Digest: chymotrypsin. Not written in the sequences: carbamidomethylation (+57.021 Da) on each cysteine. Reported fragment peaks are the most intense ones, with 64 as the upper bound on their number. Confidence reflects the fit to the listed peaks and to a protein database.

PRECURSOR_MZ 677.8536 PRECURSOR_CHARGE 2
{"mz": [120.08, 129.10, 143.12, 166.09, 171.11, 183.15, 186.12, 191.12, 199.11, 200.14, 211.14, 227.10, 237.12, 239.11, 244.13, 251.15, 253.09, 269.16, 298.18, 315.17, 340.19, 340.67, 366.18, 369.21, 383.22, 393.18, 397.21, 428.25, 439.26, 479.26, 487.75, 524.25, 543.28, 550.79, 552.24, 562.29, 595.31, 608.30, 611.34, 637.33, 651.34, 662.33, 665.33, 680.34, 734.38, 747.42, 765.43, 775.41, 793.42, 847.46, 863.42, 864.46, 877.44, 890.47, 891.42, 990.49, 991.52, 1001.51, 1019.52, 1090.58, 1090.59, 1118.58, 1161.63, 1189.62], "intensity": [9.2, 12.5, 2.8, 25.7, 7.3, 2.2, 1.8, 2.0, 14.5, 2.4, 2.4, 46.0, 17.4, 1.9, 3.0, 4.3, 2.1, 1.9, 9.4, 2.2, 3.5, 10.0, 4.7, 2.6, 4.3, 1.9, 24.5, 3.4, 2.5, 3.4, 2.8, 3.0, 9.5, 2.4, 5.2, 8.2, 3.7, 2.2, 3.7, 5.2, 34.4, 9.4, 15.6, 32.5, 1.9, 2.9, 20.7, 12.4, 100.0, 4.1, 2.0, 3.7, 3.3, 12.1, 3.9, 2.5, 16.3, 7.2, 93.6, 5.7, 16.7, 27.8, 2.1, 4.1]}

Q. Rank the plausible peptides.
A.
1. KGELDHLPEVAF (99%)

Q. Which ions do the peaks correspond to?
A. 793.42 b7 | 1019.52 b9 | 227.10 internal PE | 680.34 b6 | 1118.58 b10 | 166.09 y1 | 397.21 b7 2+ | 765.43 a7 | 237.12 y2 | 1090.59 a10 | 991.52 a9 | 199.11 internal PE-CO | 775.41 b7-H2O | 890.47 b8 | 340.67 b6 2+ | 543.28 b5 | 662.33 b6-H2O | 120.08 immonium F | 562.29 y5 | 171.11 internal VA | 1001.51 b9-H2O | 366.18 internal LDH | 251.15 internal HL | 1189.62 b11 | 595.31 b11 2+ | 340.19 internal LPE | 479.26 internal LDHL | 428.25 b4 | 143.12 internal VA-CO | 439.26 internal LPEV | 550.79 b10-H2O 2+ | 211.14 internal LP | 315.17 b3 | 183.15 internal LP-CO | 1161.63 a11 | 253.09 internal DH | 186.12 b2